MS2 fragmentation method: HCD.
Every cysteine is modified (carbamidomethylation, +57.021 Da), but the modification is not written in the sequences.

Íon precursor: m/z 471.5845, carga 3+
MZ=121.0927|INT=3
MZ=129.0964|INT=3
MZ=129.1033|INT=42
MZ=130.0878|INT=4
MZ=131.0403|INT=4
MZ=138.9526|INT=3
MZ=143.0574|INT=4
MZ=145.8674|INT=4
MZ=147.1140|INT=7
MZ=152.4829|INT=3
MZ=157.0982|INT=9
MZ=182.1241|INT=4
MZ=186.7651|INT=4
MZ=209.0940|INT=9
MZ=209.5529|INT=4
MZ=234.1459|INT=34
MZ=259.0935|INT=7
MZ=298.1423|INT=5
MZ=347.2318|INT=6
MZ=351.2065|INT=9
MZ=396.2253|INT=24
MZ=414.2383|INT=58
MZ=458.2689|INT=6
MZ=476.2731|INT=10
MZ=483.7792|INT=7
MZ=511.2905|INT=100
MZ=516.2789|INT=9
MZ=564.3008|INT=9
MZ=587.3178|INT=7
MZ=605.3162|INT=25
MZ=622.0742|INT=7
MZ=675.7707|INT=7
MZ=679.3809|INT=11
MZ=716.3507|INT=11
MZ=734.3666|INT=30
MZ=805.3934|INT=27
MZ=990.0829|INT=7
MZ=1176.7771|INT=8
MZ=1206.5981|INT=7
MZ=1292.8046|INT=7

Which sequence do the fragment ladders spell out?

Taking the precursor at m/z 471.5845 with its charge of 3+, we get a neutral mass of 1411.732 Da.

Series: y; read from: C-terminus; start: water plus a proton (19.018):
y1 147.1140: +128.0962 = K
y2 234.1459: +87.0319 = S
y3 347.2318: +113.0859 = L/I
y4 476.2731: +129.0413 = E
y5 605.3162: +129.0431 = E
y6 734.3666: +129.0504 = E
y7 805.3934: +71.0268 = A
Delta (MH+ - last y): 607.35 = an unread stretch

With a proton (1.007) as the starting point, the b ladder from the N-terminus reads:
b? 414.2383: +413.2310 = an unread stretch
b? 511.2905: +97.0522 = P
b? 679.3809: +168.0904 = a gap that fits A + P (order open)

Joining the ladders at b 511.2905 and y 805.3934: 97.06 = P

The steps fix <gap 413.2310>PPAEEELSK, where a mass stands for residues that they leave open. Read L as L or I.

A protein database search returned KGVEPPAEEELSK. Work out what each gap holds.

KGVE accounts for the 413.2310 gap (calc. 413.227).
Peptide mass: 1411.719 Da (calculated).

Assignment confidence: 0.99
What each peak is:
  511.2905 b5
  414.2383 b4
  129.1033 y1-H2O
  234.1459 y2
  734.3666 y6
  805.3934 y7
  605.3162 y5
  396.2253 b4-H2O
  716.3507 y6-H2O
  679.3809 b7
  476.2731 y4
  157.0982 internal-GV
  147.1140 y1
  259.0935 internal-EE
  458.2689 y4-H2O
  347.2318 y3
  298.1423 internal-PAE
  130.0878 y1-NH3